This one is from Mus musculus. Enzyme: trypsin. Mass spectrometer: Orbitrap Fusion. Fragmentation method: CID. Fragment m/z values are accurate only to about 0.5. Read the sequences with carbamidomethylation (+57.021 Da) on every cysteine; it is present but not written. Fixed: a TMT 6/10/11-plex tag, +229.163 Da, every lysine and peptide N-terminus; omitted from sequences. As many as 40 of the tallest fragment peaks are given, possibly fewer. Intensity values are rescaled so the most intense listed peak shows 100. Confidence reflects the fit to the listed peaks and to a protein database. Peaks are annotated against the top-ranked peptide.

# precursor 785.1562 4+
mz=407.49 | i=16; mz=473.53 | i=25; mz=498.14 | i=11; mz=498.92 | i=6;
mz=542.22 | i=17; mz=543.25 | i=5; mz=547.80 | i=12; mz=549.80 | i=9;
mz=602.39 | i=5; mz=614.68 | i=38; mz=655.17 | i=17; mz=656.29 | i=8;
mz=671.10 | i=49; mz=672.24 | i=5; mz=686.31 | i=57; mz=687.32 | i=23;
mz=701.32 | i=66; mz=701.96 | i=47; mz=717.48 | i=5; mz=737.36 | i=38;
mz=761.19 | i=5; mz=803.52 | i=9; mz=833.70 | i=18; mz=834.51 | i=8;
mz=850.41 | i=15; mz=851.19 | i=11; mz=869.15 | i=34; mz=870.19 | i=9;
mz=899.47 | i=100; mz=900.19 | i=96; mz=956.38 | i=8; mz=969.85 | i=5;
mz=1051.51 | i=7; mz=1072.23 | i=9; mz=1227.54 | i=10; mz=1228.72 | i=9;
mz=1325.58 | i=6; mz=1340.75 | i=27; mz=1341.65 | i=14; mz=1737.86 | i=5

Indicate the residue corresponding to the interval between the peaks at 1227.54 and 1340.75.
It works out to 113.21, which fits leucine or isoleucine (L/I) (residue mass 113.08).

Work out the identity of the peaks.
m/z 473.53: y2
m/z 602.39: y3
m/z 717.48: y4
m/z 498.14: y6^2+
m/z 547.80: y7^2+
m/z 701.32: y10^2+
m/z 737.36: y11^2+
m/z 899.47: y14^2+
m/z 956.38: y15^2+
m/z 686.31: b5
m/z 549.80: b9^2+
m/z 1227.54: b10
m/z 1340.75: b11
m/z 671.10: b11^2+
m/z 833.70: b14^2+
m/z 869.15: b15^2+
m/z 1072.23: b19^2+
m/z 687.32: b5 iso1
m/z 1228.72: b10 iso1
m/z 1341.65: b11 iso1

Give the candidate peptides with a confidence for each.
GTGLQPGEEELPDIAPPLVT(+79.97)PDEPK, 99%

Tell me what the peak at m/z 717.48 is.
The signal at m/z 717.48 corresponds to y4, namely the last 4 residues (DEPK), charge 1+.

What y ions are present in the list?
y2, y3, y4, y6, y7, y10, y11, y14 and y15.